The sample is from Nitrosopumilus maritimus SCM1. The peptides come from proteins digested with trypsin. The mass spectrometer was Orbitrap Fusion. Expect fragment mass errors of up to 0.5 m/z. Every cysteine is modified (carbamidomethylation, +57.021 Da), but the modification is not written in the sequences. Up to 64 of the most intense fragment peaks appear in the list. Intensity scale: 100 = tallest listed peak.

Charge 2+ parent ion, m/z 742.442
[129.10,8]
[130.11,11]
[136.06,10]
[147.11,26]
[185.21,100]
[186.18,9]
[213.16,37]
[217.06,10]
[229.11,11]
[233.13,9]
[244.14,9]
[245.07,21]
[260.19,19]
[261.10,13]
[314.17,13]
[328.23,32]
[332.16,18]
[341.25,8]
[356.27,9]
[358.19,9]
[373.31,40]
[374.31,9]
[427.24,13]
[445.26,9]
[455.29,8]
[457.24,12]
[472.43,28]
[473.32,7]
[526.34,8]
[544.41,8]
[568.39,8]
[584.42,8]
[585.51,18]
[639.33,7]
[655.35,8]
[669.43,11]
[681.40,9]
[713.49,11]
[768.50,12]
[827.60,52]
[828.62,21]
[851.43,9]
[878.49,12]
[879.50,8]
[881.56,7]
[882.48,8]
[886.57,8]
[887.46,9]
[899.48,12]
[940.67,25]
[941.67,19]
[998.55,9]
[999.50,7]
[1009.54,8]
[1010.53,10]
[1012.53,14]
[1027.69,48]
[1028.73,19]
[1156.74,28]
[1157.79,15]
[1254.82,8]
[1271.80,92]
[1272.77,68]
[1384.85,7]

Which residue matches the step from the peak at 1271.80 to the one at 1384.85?
The interval measures 113.05 and matches leucine or isoleucine (L/I), residue mass 113.08.

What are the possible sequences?
#1 VLDESINQIVLIK (prob. 99%)

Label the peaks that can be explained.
[(147.11, "y1+"), (260.19, "y2+"), (373.31, "y3+"), (472.43, "y4+"), (585.51, "y5+"), (713.49, "y6+"), (827.60, "y7+"), (940.67, "y8+"), (1027.69, "y9+"), (1156.74, "y10+"), (1271.80, "y11+"), (1384.85, "y12+"), (213.16, "b2+"), (328.23, "b3+"), (457.24, "b4+"), (544.41, "b5+"), (899.48, "b8+"), (1012.53, "b9+"), (129.10, "y1-H2O+"), (130.11, "y1-NH3+"), (356.27, "y3-NH3+"), (455.29, "y4-NH3+"), (568.39, "y5-NH3+"), (1254.82, "y11-NH3+"), (526.34, "b5-H2O+"), (639.33, "b6-H2O+"), (881.56, "b8-H2O+"), (882.48, "b8-NH3+"), (185.21, "a2+"), (374.31, "y3+ 13C"), (473.32, "y4+ 13C"), (828.62, "y7+ 13C"), (941.67, "y8+ 13C"), (1028.73, "y9+ 13C"), (1157.79, "y10+ 13C"), (1272.77, "y11+ 13C")]

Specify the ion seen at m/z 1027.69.
It is y9+ at m/z 1027.69: the last 9 residues (SINQIVLIK), charge 1+.

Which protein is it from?
Putative snRNP Sm-like protein (Nmar_0221, A9A2Y9), residues 9 to 21.

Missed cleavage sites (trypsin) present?
Zero missed sites.